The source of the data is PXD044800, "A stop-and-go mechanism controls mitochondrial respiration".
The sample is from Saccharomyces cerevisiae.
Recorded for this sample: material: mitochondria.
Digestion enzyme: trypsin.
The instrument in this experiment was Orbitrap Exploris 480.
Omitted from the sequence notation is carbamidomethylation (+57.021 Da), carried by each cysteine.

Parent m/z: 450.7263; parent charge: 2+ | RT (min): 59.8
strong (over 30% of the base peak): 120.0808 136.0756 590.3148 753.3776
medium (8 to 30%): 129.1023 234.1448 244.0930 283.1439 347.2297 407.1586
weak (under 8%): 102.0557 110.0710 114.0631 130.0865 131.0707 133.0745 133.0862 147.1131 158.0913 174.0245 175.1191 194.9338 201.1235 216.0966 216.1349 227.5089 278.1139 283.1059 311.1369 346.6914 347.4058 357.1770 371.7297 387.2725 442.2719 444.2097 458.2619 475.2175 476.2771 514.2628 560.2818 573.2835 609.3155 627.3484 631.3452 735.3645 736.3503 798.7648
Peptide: FYNELSK (confidence 99%)
Mods: none
Elemental formula: C42H61N9O13
Mass error: -0.9 ppm
Matched intensity: 84%
Protein match: Protein MRG3-like (YKL133C, P36066)
Protein's organism: Saccharomyces cerevisiae
Measured neutral mass: 899.438 Da
Residues whose order the peaks leave open: none
Fragment matches: 102.06: E immonium; 120.08: F immonium; 129.10: y1-H2O; 130.09: y1-NH3; 136.08: Y immonium; 147.11: y1; 201.12: internal-LS; 216.10: internal-NE-CO; 216.13: y2-H2O; 234.14: y2; 244.09: internal-NE; 278.11: internal-YN; 283.14: a2; 311.14: b2; 347.23: y3; 357.18: internal-NEL; 407.16: internal-YNE; 444.21: internal-NELS; 458.26: y4-H2O; 476.28: y4; 573.28: y5-NH3; 590.31: y5; 735.36: y6-H2O; 736.35: y6-NH3; 753.38: y6